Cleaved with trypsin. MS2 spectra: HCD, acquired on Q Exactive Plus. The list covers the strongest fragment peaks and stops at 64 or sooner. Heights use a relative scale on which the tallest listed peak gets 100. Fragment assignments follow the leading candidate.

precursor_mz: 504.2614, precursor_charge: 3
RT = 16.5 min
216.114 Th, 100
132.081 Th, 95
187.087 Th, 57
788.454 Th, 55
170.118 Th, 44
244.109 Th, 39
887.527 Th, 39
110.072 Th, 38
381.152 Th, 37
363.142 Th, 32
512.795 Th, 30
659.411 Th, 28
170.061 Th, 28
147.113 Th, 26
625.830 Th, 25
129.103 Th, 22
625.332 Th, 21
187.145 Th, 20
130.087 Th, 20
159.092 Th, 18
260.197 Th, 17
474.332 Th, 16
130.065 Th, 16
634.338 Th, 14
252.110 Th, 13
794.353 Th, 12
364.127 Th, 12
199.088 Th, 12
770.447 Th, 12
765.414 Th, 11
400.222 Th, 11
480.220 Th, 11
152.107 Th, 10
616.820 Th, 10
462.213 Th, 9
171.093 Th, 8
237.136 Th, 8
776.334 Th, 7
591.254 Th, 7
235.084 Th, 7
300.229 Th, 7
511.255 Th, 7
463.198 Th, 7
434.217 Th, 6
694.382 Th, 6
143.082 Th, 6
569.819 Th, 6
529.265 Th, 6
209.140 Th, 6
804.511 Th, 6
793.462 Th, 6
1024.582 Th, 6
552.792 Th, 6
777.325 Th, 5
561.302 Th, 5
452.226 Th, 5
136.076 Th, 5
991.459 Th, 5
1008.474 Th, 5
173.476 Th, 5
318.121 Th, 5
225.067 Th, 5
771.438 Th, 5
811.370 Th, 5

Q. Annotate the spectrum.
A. y1 +K = 147.113, y2 +L = 260.197, y3 +K[+86.0368] = 474.332, y5 +GQ = 659.411, y6 +E = 788.454, y7 +V = 887.527, y8 +H = 1024.582, y8++ = 512.795, y9++ +N = 569.819, y10++ +E = 634.338, b2 +GW = 244.109, y1-H2O = 129.103, y1-NH3 = 130.087, y6-H2O = 770.447, y9-NH3++ = 561.302, y10-H2O++ = 625.332, y10-NH3++ = 625.830, a2 = 216.114, int HV-CO = 209.140, int HV = 237.136, int NH = 252.110, int ENH-H2O = 363.142, int ENH = 381.152, int GQK[+86.0368] = 400.222, int ENHV = 480.220, int EGQK[+86.0368] = 529.265, imm H = 110.072, imm W = 159.092

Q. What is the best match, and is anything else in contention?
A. GWENHVEGQK[+86.0368]LK
Certainty: fairly confident, 90%

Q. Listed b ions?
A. b2.

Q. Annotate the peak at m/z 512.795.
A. m/z 512.795 is due to y8++, that is, the last 8 residues (HVEGQKLK), charge 2+.

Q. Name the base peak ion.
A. At m/z 216.114 the ion is a2, which denotes the first 2 residues (GW), charge 1+, minus CO.

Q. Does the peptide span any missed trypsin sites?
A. Count: 0.